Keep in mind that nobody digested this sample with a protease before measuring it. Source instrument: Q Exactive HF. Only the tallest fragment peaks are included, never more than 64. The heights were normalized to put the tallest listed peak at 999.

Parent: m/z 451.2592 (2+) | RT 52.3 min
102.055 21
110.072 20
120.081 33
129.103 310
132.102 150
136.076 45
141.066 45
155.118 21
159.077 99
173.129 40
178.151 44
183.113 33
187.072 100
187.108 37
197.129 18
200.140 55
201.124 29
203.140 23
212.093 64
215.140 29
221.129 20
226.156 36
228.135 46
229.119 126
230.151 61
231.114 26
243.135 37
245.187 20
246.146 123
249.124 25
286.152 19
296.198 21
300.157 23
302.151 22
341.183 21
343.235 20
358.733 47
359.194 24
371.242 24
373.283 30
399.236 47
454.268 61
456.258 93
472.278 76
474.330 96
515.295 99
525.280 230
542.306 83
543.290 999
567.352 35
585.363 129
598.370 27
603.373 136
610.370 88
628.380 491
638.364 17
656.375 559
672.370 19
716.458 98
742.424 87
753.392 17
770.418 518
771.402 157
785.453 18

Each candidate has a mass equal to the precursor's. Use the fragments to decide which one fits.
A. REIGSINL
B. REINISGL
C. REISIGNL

A fits best. The matched b and y ions number 8 for A, 4 for B and 6 for C.

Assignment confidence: 99%
Annotation: 543.290 [b5] | 656.375 [b6] | 770.418 [b7] | 628.380 [a6] | 525.280 [b5-H2O] | 132.102 [y1] | 229.119 [y2-NH3] | 246.146 [y2] | 515.295 [a5] | 456.258 [b4] | 742.424 [a7] | 399.236 [b3] | 228.135 [y2-H2O] | 173.129 [int SI-CO] | 243.135 [int EI] | 183.113 [int SI-H2O] | 215.140 [int EI-CO] | 201.124 [int SI] | 371.242 [a3] | 300.157 [int EIG] | 102.055 [imm(E)] | 286.152 [b2] | 753.392 [b7-NH3] | 638.364 [b6-H2O]